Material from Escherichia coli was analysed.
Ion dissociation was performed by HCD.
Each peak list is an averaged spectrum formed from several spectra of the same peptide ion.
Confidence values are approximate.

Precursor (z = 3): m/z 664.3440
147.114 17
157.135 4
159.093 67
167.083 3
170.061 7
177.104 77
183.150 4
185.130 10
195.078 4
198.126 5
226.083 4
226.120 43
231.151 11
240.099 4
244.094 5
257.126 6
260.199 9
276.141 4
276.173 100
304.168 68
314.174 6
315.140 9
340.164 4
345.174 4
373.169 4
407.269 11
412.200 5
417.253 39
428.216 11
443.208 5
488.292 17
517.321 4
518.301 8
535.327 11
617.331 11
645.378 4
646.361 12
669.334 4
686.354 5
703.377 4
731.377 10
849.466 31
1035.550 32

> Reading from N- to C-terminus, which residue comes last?
It is lysine (K).

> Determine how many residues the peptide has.
A total of 15 residues.

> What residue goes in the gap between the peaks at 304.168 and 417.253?
The gap amounts to 113.085; the matching residue is leucine or isoleucine (L/I) at residue mass 113.084.

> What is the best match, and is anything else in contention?
1. [+57.0215]-FVIAENPQWWQQFLK, 0.99

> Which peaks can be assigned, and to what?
[(147.114, "y1+"), (157.135, "internal IA-CO"), (159.093, "imm. W"), (177.104, "a1+"), (185.130, "internal IA"), (198.126, "internal PQ-CO"), (226.083, "internal EN-H2O"), (226.120, "internal PQ"), (244.094, "internal EN"), (257.126, "internal QQ"), (260.199, "y2+"), (276.141, "internal QF"), (276.173, "a2+"), (304.168, "b2+"), (314.174, "internal IAE"), (340.164, "internal NPQ"), (345.174, "internal WW-CO"), (373.169, "internal WW"), (407.269, "y3+"), (412.200, "internal PQW"), (417.253, "b3+"), (428.216, "internal IAEN"), (443.208, "internal WQQ"), (488.292, "b4+"), (517.321, "y4-H2O+"), (518.301, "y4-NH3+"), (535.327, "y4+"), (617.331, "b5+"), (646.361, "y5-NH3+"), (703.377, "a6+"), (731.377, "b6+"), (849.466, "y6+"), (1035.550, "y7+")]

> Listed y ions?
y1, y2, y3, y4, y6 and y7.